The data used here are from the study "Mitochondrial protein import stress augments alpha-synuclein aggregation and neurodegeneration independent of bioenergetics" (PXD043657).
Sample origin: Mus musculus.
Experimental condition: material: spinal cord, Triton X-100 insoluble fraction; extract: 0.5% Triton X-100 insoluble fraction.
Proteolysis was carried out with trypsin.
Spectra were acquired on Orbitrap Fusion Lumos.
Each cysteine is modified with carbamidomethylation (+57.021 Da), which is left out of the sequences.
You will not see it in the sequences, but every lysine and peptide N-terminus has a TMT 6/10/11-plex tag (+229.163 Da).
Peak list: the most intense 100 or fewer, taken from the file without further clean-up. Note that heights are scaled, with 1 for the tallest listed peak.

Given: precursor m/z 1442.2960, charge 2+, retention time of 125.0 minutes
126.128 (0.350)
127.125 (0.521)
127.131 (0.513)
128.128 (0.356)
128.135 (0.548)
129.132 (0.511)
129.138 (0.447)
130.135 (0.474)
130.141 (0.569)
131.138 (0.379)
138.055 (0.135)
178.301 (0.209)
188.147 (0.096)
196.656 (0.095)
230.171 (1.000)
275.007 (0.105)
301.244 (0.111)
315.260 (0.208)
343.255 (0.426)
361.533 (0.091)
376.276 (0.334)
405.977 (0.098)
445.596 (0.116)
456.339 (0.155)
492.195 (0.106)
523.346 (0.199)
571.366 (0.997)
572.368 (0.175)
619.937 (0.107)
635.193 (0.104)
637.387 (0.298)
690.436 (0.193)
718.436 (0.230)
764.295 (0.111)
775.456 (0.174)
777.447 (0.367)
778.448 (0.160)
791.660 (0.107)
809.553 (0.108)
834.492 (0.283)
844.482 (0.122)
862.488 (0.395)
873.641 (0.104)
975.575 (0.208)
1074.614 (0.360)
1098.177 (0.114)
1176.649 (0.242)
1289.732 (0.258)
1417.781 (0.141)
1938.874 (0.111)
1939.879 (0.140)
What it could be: {"LLDFGSLSNLQVTQPTVGM(ox)NFK": 0.99}
Monoisotopic mass: 2882.5618 Da
Share of listed intensity explained: 84%
Protein match: Small ribosomal subunit protein eS17 (Rps17, P63276)
Location: 108-129
Organism: Mus musculus
Peak assignments: 126.128 reporter ion; 127.125 reporter ion; 127.131 reporter ion; 128.128 reporter ion; 128.135 reporter ion; 129.132 reporter ion; 129.138 reporter ion; 130.135 reporter ion; 130.141 reporter ion; 131.138 reporter ion; 230.171 cleaved tag; 315.260 a1; 343.255 b1; 376.276 y1; 456.339 b2; 523.346 y2; 571.366 b3; 572.368 b3 isotope; 637.387 y3; 690.436 a4; 718.436 b4; 775.456 b5; 777.447 y5-CH4SO; 778.448 y5-CH4SO isotope; 834.492 a6; 844.482 b6-H2O; 862.488 b6; 975.575 b7; 1074.614 y8-CH4SO; 1176.649 b9; 1289.732 b10; 1417.781 b11